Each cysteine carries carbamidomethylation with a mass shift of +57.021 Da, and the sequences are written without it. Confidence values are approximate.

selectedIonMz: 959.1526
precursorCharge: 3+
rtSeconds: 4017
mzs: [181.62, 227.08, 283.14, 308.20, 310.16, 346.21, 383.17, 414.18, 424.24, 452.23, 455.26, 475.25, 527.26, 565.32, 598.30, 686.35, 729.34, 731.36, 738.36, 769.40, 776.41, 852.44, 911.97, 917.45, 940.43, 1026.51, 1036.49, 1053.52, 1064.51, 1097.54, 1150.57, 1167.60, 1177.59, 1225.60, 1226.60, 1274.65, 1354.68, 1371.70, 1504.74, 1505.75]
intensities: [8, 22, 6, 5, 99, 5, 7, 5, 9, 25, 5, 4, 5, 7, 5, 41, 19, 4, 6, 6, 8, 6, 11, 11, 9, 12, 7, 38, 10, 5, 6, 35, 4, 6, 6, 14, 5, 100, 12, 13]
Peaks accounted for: 1371.70 (y_11), 686.35 (y_11++), 1053.52 (b_10), 452.23 (b_5-H2O), 729.34 (b_7), 1274.65 (y_10), 1505.75 (b_12 iso1), 1504.74 (b_12), 917.45 (y_7), 911.97 (y_13++), 1064.51 (y_8), 940.43 (b_9), 776.41 (internal-PNLPK[+226.0776]), 1036.49 (b_10-NH3), 565.32 (internal-LPK[+226.0776]), 283.14 (internal-PGQ), 769.40 (internal-PPLFWQ), 1150.57 (b_11), 1354.68 (y_11-NH3), 414.18 (internal-PGQM), 346.21 (y_3), 598.30 (b_6), 308.20 (internal-PPL), 455.26 (internal-PPLF), 527.26 (internal-PFPGQ), 1177.59 (y_9), 475.25 (y_4), 731.36 (y_6)
Assignment: APFPGQMPNLPK[+226.0776]PPLFWQQEAQK, probability 90%
PTMs: biotinylation on K12; Mass error: +0.4 ppm; Explained intensity: 64%; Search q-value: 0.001; Source protein: 5'-3' exoribonuclease 1 (pcm, Q9XZU2); Protein's organism: Drosophila melanogaster; Observed mass: 2874.436 Da

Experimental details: Organism(s): Drosophila melanogaster. Recorded for this sample: material: ovary; extract: streptavidin-enriched biotinylated peptides. The protein sample was treated with trypsin for digestion. Acquisition details: instrument Orbitrap Eclipse, fragmentation HCD.